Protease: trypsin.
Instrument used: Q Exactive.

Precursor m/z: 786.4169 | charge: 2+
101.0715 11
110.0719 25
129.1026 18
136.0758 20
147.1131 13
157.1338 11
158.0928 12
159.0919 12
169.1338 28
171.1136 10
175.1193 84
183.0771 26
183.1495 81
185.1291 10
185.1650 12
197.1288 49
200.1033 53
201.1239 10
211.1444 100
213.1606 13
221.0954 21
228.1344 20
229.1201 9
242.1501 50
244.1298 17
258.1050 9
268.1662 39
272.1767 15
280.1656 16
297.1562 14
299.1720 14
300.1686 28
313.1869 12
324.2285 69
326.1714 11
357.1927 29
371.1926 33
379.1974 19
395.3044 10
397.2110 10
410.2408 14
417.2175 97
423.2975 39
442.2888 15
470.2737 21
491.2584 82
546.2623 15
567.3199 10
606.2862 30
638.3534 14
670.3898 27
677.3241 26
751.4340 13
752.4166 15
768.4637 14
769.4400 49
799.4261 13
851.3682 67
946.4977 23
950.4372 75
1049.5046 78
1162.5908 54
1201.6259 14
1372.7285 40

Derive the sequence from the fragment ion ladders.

A precursor at m/z 786.4169 with charge 2+ means a neutral mass of 1570.819 Da.

y ions: C-terminus first, starting mass water plus a proton (19.018):
y1 175.1193: +156.1015 = R
y 491.2584: +316.1391 = unidentified residues
y 606.2862: +115.0278 = a mass that would fit D
y 677.3241: +71.0379 = A
y 851.3682: +174.0441 = C(+71.04)
y 950.4372: +99.0690 = V
y 1049.5046: +99.0674 = V
y 1162.5908: +113.0862 = L/I
y 1372.7285: +210.1377 = possibly L/I + P
Mass difference, last y ion to MH+: 199.10 = possibly A + Q

Reading the b ions from the N-terminus, with a proton (1.007) as the start:
b2 200.1033: +199.0960 = possibly A + Q
b3 297.1562: +97.0529 = P
b4 410.2408: +113.0846 = L/I

Putting the steps together: (199.0960 Da)PLLVVC(+71.04)A(115.0278 Da)(316.1391 Da)R. This is not a full sequence. L = Leu or Ile.

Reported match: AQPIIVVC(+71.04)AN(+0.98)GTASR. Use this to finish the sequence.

The gap of 199.0960 is AQ, calculated 199.096.
The gap of 115.0278 is N(+0.98), calculated 115.027.
The gap of 316.1391 is GTAS, calculated 316.138.
The peptide's calculated mass is 1570.814 Da.

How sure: secure, 99%
Explained peaks:
ion	m/z
imm. Q	101.0715
y1-NH3	158.0928
y1	175.1193
b2-NH3	183.0771
b2	200.1033
b3	297.1562
internal-PII	324.2285
b4	410.2408
internal-PIIV	423.2975
y5	491.2584
y6	606.2862
y7	677.3241
y8	851.3682
y9	950.4372
y10	1049.5046
y11	1162.5908
y13	1372.7285